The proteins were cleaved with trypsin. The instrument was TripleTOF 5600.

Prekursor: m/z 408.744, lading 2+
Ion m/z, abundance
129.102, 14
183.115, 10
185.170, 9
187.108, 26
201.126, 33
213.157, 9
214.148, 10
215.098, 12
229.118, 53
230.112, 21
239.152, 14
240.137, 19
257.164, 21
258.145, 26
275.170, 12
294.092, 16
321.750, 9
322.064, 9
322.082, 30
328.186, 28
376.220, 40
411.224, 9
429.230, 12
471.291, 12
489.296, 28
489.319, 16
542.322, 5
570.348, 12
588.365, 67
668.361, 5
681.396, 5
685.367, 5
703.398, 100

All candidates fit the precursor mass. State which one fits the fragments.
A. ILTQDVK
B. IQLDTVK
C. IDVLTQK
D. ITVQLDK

It's C: IDVLTQK.

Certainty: confident
Ion assignments:
* 275.170 = y2
* 376.220 = y3
* 489.296 = y4
* 588.365 = y5
* 703.398 = y6
* 229.118 = b2
* 328.186 = b3
* 542.322 = b5
* 129.102 = y1-18
* 258.145 = y2-17
* 471.291 = y4-18
* 201.126 = a2
* 230.112 = int. TQ